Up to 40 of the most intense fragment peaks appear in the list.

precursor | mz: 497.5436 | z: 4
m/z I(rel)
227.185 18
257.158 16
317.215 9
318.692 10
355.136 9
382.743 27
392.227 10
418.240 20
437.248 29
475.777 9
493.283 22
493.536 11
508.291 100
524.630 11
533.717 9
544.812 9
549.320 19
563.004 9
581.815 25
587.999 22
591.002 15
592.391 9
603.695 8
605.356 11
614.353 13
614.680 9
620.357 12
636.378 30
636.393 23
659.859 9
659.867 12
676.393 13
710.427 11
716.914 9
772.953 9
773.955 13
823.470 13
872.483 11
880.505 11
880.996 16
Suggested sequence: KVNTLIRPDGEKKAYVR, 0.99
Modifications: none | Molecular formula: C88H151N27O25 | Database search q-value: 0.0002 | Protein match: Large ribosomal subunit protein uL23 (Rpl23a, P62751) | Organism: Mus musculus | Measured neutral mass: 1986.145 Da
Ions assigned: [(257.158, "y2-NH3"), (318.692, "y5^2"), (382.743, "y6^2"), (437.248, "y3"), (475.777, "y8^2"), (493.283, "p-NH3^4"), (493.536, "p-NH3^4 isotope"), (508.291, "y4"), (549.320, "y14^3"), (581.815, "y10^2"), (620.357, "y16^3"), (636.378, "y5"), (659.867, "y11^2"), (676.393, "b12^2"), (772.953, "y13^2"), (823.470, "y14^2"), (880.505, "y15^2")]

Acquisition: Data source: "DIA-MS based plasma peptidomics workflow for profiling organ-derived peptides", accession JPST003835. The sample was taken from Mus musculus. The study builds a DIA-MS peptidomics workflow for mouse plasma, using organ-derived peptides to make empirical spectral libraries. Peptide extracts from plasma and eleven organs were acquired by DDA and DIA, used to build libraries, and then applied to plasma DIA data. The sample: material: pancreas; extract: endogenous peptide extract. No digest: the peptides were measured without adding a protease. Measurements were performed with timsTOF HT as the instrument.